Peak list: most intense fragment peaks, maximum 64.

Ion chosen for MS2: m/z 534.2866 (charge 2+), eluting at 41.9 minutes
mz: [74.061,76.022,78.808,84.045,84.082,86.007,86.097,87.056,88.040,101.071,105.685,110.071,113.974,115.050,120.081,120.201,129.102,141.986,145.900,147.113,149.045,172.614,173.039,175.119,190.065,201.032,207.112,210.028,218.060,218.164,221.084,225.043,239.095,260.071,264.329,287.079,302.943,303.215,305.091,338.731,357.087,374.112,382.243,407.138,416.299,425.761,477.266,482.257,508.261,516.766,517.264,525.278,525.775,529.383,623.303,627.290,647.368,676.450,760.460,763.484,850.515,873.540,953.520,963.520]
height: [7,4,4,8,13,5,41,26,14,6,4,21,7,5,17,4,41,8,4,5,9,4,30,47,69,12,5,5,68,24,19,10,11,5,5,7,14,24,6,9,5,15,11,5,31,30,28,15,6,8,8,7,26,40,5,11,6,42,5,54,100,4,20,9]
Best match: NCSSFLIKR
Est. probability: 99%
Mods: none | Formula: C46H78N14O13S | Monoisotopic mass: 1066.5593 Da | Error: -0.7 ppm | Intensity explained: 66% | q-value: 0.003 | Protein match: Large ribosomal subunit protein eL28 (RPL28, P46779) | Position in protein: 12-20 | Observed mass: 1066.559 Da | Residues the ladder does not order: none
Fragment assignments: imm(K-NH3) 84.082; imm(L/I) 86.097; a1 87.056; imm(F) 120.081; y1 175.119; a2 190.065; b2-NH3 201.032; b2 218.060; b3-H2O 287.079; y2 303.215; b3 305.091; y5 2+ 338.731; b4-H2O 374.112; y6 2+ 382.243; y3 416.299; y7 2+ 425.761; y8 2+ 477.266; prec-H2O 2+ 525.278; prec-NH3 2+ 525.775; y4 529.383; y5 676.450; y6 763.484; y7 850.515; y8 953.520

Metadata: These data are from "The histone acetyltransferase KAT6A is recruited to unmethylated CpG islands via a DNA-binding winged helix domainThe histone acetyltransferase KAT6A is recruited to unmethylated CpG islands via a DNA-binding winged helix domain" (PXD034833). Sample origin: Homo sapiens. Sample details: strain: HEK293; material: cells; extract: FLAG immunoprecipitation. The sample was digested using trypsin. MS2 spectra: HCD, acquired on Q Exactive HF.